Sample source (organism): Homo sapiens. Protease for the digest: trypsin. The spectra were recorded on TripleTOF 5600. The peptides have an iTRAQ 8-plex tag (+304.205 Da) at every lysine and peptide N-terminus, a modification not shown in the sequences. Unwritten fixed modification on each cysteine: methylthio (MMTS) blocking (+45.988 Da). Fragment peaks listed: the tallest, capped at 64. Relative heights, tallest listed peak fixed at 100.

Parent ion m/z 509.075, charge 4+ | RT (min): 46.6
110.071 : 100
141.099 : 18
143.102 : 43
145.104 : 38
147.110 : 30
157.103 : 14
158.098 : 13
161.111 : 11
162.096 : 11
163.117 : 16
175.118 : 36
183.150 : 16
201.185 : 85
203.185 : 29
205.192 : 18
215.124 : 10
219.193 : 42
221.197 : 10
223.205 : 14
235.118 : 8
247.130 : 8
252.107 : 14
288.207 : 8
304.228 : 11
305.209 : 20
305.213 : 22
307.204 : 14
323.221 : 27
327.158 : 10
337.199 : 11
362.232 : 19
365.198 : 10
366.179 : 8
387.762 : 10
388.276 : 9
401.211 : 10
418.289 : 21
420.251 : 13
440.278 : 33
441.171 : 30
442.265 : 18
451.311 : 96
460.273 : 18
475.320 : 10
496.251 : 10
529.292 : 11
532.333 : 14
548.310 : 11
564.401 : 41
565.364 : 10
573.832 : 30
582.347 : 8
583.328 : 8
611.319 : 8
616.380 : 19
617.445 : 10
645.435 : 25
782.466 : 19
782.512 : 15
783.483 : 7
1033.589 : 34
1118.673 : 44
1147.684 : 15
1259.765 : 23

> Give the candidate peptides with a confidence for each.
  GIGIHHGGLLPILK (confidence 99%)

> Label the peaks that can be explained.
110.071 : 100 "immonium H"
141.099 : 18 "?"
143.102 : 43 "?"
145.104 : 38 "?"
147.110 : 30 "?"
157.103 : 14 "?"
158.098 : 13 "?"
161.111 : 11 "?"
162.096 : 11 "?"
163.117 : 16 "?"
175.118 : 36 "?"
183.150 : 16 "?"
201.185 : 85 "?"
203.185 : 29 "?"
205.192 : 18 "?"
215.124 : 10 "?"
219.193 : 42 "?"
221.197 : 10 "?"
223.205 : 14 "?"
235.118 : 8 "?"
247.130 : 8 "?"
252.107 : 14 "HGG internal"
288.207 : 8 "?"
304.228 : 11 "?"
305.209 : 20 "?"
305.213 : 22 "tag ion"
307.204 : 14 "?"
323.221 : 27 "?"
327.158 : 10 "?"
337.199 : 11 "?"
362.232 : 19 "b1"
365.198 : 10 "?"
366.179 : 8 "?"
387.762 : 10 "?"
388.276 : 9 "?"
401.211 : 10 "?"
418.289 : 21 "?"
420.251 : 13 "?"
440.278 : 33 "?"
441.171 : 30 "?"
442.265 : 18 "?"
451.311 : 96 "y1"
460.273 : 18 "b6 2+"
475.320 : 10 "b2"
496.251 : 10 "?"
529.292 : 11 "?"
532.333 : 14 "b3"
548.310 : 11 "?"
564.401 : 41 "y2"
565.364 : 10 "?"
573.832 : 30 "b9 2+"
582.347 : 8 "?"
583.328 : 8 "?"
611.319 : 8 "?"
616.380 : 19 "?"
617.445 : 10 "?"
645.435 : 25 "b4"
782.466 : 19 "?"
782.512 : 15 "?"
783.483 : 7 "?"
1033.589 : 34 "b8"
1118.673 : 44 "?"
1147.684 : 15 "?"
1259.765 : 23 "b10"

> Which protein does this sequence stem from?
Exosome RNA helicase MTR4 (MTREX, P42285), residues 451 to 464.

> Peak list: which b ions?
b1, b2, b3, b4, b6, b8, b9 and b10.